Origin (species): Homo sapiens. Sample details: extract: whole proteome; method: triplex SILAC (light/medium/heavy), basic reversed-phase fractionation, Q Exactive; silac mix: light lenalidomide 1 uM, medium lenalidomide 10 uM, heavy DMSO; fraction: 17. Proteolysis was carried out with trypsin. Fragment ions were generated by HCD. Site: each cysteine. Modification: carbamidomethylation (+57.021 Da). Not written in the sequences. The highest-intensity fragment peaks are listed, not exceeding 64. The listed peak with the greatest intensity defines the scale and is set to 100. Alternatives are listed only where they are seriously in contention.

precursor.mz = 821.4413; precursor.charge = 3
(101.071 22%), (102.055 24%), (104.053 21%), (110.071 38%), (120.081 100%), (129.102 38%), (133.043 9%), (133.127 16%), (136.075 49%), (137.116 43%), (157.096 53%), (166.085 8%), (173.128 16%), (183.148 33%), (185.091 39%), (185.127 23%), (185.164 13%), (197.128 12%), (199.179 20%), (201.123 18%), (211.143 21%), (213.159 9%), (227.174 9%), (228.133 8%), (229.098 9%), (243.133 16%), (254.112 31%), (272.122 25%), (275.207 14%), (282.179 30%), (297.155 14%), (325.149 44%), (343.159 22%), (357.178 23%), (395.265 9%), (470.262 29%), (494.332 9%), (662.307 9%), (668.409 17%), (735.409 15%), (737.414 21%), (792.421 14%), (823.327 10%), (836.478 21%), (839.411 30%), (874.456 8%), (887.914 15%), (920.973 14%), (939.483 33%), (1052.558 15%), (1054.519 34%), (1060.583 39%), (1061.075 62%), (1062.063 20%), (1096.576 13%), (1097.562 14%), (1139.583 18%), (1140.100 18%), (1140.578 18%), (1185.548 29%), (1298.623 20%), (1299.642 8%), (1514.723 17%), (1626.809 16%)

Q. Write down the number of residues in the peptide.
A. 23 amino acid residues.

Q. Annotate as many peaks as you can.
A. 101.071 imm(Q), 102.055 imm(E), 104.053 imm(M), 120.081 imm(F), 129.102 y1-H2O, 157.096 a2, 185.091 b2, 254.112 b3-H2O, 272.122 b3, 275.207 y2, 282.179 int APL, 325.149 b4-H2O, 343.159 b4, 395.265 int PLAL, 494.332 int PLALV, 735.409 y6, 737.414 b8, 792.421 y22 3+, 836.478 b9, 939.483 y8, 1054.519 y9, 1060.583 y19 2+, 1139.583 y21 2+, 1185.548 y10, 1298.623 y11, 1626.809 y14

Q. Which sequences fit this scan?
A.
1. SPSAPLALVLSQLMDGFSMLEKK (prob. 0.90)